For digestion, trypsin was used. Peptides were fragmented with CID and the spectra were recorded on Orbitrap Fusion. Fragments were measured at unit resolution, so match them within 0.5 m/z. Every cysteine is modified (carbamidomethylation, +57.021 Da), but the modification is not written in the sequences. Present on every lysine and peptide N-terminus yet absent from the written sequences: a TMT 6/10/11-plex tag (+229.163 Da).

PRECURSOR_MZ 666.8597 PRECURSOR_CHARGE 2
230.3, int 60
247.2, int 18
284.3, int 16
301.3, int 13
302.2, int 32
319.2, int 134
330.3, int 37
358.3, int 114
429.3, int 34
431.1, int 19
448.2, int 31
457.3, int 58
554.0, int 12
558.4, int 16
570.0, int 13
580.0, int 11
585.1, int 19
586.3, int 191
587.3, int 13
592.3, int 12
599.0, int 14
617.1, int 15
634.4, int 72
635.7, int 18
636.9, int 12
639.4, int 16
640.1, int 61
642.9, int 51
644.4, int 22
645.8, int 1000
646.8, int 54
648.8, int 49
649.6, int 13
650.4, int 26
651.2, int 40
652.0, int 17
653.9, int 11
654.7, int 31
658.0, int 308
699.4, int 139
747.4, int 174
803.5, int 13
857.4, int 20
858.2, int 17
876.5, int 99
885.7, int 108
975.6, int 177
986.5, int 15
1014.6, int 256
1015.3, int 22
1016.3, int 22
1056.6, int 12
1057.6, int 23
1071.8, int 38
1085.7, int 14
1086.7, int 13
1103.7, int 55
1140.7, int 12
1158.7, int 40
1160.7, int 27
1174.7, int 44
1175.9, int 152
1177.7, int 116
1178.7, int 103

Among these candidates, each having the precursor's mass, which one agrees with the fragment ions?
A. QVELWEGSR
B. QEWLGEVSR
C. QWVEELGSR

A.

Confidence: very strong, 99%
Annotation: 302.2 y3-NH3, 319.2 y3, 330.3 a1, 358.3 b1, 429.3 a2, 448.2 y4, 457.3 b2, 586.3 b3, 587.3 b3 isotope, 634.4 y5, 658.0 precursor-H2O++, 699.4 b4, 747.4 y6, 876.5 y7, 885.7 b5, 975.6 y8, 1014.6 b6, 1071.8 b7, 1158.7 b8